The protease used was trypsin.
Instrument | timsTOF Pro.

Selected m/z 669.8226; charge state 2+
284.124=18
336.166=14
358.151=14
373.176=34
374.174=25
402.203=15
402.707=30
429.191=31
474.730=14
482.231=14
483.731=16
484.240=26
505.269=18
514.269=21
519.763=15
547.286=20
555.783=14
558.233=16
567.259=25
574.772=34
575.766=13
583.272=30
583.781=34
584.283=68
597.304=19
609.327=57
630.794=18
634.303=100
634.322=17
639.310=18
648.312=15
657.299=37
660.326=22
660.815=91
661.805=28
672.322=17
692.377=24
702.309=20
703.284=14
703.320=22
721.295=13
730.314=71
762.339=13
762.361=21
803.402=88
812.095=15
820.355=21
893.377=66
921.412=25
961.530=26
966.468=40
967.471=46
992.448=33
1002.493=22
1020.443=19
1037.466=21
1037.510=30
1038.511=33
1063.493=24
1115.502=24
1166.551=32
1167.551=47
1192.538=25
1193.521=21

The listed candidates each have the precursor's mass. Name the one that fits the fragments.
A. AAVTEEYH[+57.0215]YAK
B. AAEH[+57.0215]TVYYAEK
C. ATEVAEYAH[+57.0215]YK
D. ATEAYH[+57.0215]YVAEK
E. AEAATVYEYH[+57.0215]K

Candidate D, ATEAYH[+57.0215]YVAEK.

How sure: very likely
Ion assignments:
* 609.327 = y5
* 803.402 = y6
* 402.203 = y6 2+
* 966.468 = y7
* 483.731 = y7 2+
* 1037.510 = y8
* 1166.551 = y9
* 583.781 = y9 2+
* 634.303 = y10 2+
* 373.176 = b4
* 730.314 = b6
* 893.377 = b7
* 992.448 = b8
* 1063.493 = b9
* 1192.538 = b10
* 474.730 = y7-H2O 2+
* 574.772 = y9-H2O 2+
* 284.124 = b3-H2O
* 660.815 = parent-H2O 2+
* 358.151 = YH[+57.0215] internal
* 429.191 = AYH[+57.0215] internal
* 558.233 = EAYH[+57.0215] internal
* 967.471 = y7 isotope
* 1038.511 = y8 isotope